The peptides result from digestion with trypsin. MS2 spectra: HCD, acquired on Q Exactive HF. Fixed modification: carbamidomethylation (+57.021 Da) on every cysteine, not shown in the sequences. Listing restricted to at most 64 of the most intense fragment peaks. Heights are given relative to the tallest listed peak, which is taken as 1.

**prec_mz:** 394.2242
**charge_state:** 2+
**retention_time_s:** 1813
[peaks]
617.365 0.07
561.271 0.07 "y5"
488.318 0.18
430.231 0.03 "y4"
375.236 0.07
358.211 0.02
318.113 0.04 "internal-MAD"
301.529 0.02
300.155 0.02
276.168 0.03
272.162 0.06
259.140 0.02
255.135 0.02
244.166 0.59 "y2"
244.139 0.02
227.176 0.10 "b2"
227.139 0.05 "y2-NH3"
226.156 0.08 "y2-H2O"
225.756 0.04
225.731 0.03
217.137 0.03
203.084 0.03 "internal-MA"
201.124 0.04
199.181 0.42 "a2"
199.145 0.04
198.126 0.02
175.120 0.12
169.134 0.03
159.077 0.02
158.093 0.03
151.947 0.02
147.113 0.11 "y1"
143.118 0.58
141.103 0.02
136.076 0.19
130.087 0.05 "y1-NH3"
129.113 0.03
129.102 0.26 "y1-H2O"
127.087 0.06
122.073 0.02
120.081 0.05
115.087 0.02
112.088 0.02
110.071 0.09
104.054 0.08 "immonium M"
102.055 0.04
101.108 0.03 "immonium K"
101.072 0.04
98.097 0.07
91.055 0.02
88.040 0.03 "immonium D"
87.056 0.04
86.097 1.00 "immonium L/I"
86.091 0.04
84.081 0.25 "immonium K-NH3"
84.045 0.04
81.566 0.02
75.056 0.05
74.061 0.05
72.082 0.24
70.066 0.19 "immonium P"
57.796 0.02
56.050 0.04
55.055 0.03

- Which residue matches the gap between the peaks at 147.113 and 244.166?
  The gap amounts to 97.053; the matching residue is proline (P) at residue mass 97.053.

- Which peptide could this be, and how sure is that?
  #1 LLMADPK (prob. 0.98)